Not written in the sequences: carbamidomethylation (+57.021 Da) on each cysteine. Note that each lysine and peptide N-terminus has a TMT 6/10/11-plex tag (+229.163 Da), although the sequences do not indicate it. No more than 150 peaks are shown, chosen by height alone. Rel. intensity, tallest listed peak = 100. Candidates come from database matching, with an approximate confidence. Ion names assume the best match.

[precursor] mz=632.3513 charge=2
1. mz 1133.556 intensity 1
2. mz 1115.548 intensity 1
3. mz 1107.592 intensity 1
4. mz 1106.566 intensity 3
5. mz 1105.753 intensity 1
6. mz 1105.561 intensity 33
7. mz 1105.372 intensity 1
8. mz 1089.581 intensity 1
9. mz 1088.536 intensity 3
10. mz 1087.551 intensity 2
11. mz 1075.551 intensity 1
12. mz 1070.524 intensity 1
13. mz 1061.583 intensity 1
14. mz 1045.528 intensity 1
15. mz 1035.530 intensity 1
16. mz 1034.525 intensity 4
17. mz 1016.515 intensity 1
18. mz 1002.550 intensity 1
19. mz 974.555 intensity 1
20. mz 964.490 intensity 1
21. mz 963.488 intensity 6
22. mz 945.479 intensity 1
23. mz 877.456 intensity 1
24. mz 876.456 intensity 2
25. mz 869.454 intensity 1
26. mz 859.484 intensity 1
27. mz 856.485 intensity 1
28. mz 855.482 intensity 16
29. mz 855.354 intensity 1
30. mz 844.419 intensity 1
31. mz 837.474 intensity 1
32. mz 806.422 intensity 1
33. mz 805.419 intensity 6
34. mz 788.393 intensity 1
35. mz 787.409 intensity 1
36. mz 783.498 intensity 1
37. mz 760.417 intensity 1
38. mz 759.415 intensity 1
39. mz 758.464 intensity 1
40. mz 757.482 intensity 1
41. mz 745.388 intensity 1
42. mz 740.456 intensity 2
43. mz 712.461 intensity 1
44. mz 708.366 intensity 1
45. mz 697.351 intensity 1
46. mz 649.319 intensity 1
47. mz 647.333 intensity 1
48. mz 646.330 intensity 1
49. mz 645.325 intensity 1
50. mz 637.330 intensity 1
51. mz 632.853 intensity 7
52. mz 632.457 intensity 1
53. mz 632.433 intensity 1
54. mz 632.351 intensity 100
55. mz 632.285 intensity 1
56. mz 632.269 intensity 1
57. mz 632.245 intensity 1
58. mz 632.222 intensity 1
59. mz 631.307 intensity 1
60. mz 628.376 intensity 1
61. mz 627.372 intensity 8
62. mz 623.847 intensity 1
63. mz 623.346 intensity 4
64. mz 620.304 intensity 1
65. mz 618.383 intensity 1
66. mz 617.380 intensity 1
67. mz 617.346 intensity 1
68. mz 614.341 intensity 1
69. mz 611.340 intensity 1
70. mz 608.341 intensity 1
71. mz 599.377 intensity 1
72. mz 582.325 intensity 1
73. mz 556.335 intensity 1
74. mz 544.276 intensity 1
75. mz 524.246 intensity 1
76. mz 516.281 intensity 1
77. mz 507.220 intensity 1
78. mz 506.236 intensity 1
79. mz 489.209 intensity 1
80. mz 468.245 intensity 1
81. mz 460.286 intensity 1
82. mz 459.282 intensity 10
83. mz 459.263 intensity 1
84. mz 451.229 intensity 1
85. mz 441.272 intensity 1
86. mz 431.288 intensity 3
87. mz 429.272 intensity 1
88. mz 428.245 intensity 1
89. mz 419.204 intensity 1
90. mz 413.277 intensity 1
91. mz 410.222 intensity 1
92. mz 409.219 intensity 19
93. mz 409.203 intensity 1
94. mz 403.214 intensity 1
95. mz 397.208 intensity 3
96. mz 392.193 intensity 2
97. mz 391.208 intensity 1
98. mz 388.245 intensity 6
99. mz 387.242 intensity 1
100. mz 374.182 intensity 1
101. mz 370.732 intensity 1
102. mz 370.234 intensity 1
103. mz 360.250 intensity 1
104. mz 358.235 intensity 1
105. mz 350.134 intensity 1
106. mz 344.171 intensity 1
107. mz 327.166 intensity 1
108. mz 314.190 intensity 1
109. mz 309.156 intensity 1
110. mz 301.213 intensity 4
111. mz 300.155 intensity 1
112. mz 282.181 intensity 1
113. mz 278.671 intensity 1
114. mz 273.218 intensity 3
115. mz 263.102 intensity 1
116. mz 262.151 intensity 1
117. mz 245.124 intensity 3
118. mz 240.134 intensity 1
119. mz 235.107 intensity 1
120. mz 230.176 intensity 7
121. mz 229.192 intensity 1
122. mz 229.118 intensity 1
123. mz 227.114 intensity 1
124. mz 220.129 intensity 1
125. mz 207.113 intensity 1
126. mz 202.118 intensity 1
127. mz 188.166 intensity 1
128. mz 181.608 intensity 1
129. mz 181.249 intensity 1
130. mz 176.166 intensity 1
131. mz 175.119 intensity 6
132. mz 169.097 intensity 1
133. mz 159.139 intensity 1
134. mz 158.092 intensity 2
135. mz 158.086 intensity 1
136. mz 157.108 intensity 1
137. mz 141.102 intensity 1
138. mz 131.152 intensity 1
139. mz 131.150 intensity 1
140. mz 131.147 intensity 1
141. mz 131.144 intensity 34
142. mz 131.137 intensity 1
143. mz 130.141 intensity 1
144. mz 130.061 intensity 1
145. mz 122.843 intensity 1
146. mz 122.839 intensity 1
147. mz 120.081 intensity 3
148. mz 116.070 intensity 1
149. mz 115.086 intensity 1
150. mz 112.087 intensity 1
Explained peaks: 175.119: y1, 262.151: y2, 409.219: y3, 524.246: y4, 637.330: y5, 708.366: y6, 805.419: y7, 403.214: y7(2+), 876.456: y8, 963.488: y9, 301.213: b1, 388.245: b2, 459.282: b3, 556.335: b4, 627.372: b5, 740.456: b6, 855.482: b7, 1002.550: b8, 1089.581: b9, 157.108: y1-H2O, 158.092: y1-NH3, 245.124: y2-NH3, 391.208: y3-H2O, 392.193: y3-NH3, 506.236: y4-H2O, 507.220: y4-NH3, 620.304: y5-NH3, 787.409: y7-H2O, 788.393: y7-NH3, 945.479: y9-H2O, 370.234: b2-H2O, 441.272: b3-H2O, 837.474: b7-H2O, 360.250: a2, 431.288: a3, 712.461: a6, 974.555: a8, 1061.583: a9, 623.346: parent-H2O(2+), 632.351: parent(2+), 141.102: int. AP-CO, 169.097: int. AP, 207.113: int. FS-CO, 229.118: int. LD, 235.107: int. FS, 240.134: int. APA, 263.102: int. DF, 282.181: int. PAL, 300.155: int. ALD, 327.166: int. SAPA, 350.134: int. DFS, 397.208: int. PALD, 544.276: int. PALDF, 631.307: int. PALDFS, 112.087: imm R-NH3, 120.081: imm F, 130.141: reporter, 131.137: reporter, 131.144: reporter, 131.147: reporter, 131.150: reporter, 410.222: y3 M+1, 460.286: b3 M+1, 623.847: parent-H2O(2+) M+1, 628.376: b5 M+1, 632.853: parent(2+) M+1, 806.422: y7 M+1, 856.485: b7 M+1, 877.456: y8 M+1, 964.490: y9 M+1
Best hit: ASAPALDFSR
Conf.: 0.99
Other candidates: n/a
PTMs: only the fixed ones | Elemental formula: C53[13C]4H91N14[15N]O17 | Mass error: +4.6 ppm | Explained intensity: 77% | Bond coverage: 9 of 9 | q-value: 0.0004 | Protein match: D-tagatose-1,6-bisphosphate aldolase subunit GatY (gatY, Q8X4R2) | Position in protein: 184-193 | Order taken from the database: none

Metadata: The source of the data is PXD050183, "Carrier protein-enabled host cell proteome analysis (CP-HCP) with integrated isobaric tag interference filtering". Sample species: Escherichia coli. Enzyme used for proteolysis: trypsin. Tandem mass spectra were obtained on Orbitrap Fusion by means of HCD fragmentation.